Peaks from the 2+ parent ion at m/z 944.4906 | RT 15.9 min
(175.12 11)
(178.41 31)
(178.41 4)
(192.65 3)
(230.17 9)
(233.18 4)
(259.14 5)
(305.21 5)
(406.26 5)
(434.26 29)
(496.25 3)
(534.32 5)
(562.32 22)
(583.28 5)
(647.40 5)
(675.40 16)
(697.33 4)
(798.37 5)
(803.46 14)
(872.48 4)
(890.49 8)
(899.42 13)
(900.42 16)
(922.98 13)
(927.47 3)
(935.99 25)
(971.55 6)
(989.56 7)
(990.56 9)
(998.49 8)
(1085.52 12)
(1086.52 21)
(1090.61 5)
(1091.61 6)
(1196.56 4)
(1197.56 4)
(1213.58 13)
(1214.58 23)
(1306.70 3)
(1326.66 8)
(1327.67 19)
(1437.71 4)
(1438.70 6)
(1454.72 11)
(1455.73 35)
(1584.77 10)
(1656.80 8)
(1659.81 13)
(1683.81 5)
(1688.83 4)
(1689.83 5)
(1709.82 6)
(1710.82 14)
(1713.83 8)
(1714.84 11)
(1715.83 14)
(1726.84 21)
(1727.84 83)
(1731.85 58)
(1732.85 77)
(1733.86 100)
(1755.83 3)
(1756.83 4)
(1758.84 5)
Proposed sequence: (+304.21)-EQLQSVTTNSGYTR
Estimated probability: 99%
Modified residues: a TMTpro tag on the N-terminus
Explained intensity: 28%
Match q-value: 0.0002
Protein match: TP53-binding protein 1 (TP53BP1, Q12888)
Position in protein: 193-206
Organism: Homo sapiens
Neutral mass: 1886.967 Da
What each peak is:
  175.12 y1
  496.25 y4
  583.28 y5
  697.33 y6
  798.37 y7
  899.42 y8
  998.49 y9
  1085.52 y10
  1213.58 y11
  1326.66 y12
  1454.72 y13
  434.26 b1
  562.32 b2
  675.40 b3
  803.46 b4
  890.49 b5
  989.56 b6
  1090.61 b7
  259.14 y2-NH3
  1196.56 y11-NH3
  1437.71 y13-NH3
  872.48 b5-H2O
  971.55 b6-H2O
  406.26 a1
  534.32 a2
  647.40 a3
  305.21 whole tag
  1091.61 b7 isotope
  1197.56 y11-NH3 isotope
  1438.70 y13-NH3 isotope

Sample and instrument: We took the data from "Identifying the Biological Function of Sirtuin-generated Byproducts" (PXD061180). Sample: Homo sapiens. Conditions of this sample: strain: HCT116; material: cell lysate; extract: soluble fraction after 48-58 °C heat gradient; multiplexed treatments: water control, O-acetyl-ADP-ribose, ADP-ribose, nicotinamide, NAD, AMP (1 mM each). Protein cleavage by trypsin. Run on Orbitrap Fusion Lumos, fragmented with HCD.